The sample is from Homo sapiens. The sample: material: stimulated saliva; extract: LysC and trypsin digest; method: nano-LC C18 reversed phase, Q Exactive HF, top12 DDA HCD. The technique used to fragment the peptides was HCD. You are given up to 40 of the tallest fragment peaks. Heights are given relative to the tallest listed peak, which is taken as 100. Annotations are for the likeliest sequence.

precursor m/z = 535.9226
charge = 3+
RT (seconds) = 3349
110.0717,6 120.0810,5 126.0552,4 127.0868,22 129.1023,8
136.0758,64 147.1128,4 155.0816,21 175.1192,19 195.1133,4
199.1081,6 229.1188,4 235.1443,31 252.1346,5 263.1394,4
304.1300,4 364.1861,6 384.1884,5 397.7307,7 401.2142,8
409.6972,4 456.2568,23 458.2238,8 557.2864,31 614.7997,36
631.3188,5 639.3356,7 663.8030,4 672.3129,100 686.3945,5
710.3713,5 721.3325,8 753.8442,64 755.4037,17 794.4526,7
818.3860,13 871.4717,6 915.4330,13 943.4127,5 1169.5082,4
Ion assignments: 175.1192: y1, 401.2142: y3, 755.4037: y7, 456.2568: y8²⁺, 557.2864: y10²⁺, 614.7997: y11²⁺, 672.3129: y12²⁺, 753.8442: y13²⁺, 263.1394: b2, 384.1884: y3-NH3, 663.8030: y12-NH3²⁺, 235.1443: a2, 136.0758: Imm-Y
Best match: VYDDSDRPSGIPER (confident)
Mass error: +1.8 ppm
Organism: Homo sapiens